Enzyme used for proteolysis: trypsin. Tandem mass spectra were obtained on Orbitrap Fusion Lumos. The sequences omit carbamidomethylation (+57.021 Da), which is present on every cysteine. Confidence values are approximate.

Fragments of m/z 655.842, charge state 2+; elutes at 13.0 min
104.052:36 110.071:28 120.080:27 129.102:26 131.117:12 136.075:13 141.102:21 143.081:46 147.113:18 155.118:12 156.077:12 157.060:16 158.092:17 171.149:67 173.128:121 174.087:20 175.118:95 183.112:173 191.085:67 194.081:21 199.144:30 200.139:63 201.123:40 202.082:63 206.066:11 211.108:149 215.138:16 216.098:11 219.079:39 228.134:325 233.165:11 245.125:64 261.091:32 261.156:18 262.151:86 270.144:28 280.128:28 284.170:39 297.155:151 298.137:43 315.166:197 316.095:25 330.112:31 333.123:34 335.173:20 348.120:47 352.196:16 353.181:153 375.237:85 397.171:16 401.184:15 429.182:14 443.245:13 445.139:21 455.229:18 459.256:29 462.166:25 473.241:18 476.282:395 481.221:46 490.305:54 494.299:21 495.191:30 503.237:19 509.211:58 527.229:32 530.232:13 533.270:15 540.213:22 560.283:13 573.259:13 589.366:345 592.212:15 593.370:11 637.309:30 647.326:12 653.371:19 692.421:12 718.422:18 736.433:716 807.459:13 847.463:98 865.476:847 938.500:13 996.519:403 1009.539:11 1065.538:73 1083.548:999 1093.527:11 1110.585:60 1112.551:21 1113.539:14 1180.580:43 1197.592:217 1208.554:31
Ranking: {"LNSMEFITLSR": "99%"}
Mods: none; Formula: C57H95N15O18S; Matched intensity: 82%; Cleavages seen: 10 of 10; Precursor neutral mass: 1309.669 Da
Matched peaks:
  175.118 y1
  262.151 y2
  375.237 y3
  476.282 y4
  589.366 y5
  736.433 y6
  865.476 y7
  996.519 y8
  1083.548 y9
  1197.592 y10
  228.134 b2
  315.166 b3
  158.092 y1-NH3
  245.125 y2-NH3
  459.256 y4-NH3
  718.422 y6-H2O
  847.463 y7-H2O
  1065.538 y9-H2O
  533.270 y9-H2O^2+
  211.108 b2-NH3
  297.155 b3-H2O
  298.137 b3-NH3
  429.182 b4-NH3
  200.139 a2
  647.326 p-NH3^2+
  173.128 internal LS-CO
  174.087 internal NS-CO
  183.112 internal LS-H2O
  191.085 internal SM-CO
  201.123 internal LS
  202.082 internal NS
  215.138 internal IT
  219.079 internal SM
  261.091 internal ME
  330.112 internal SME-H2O
  333.123 internal NSM
  348.120 internal SME
  462.166 internal NSME
  495.191 internal SMEF
  104.052 imm. M
  120.080 imm. F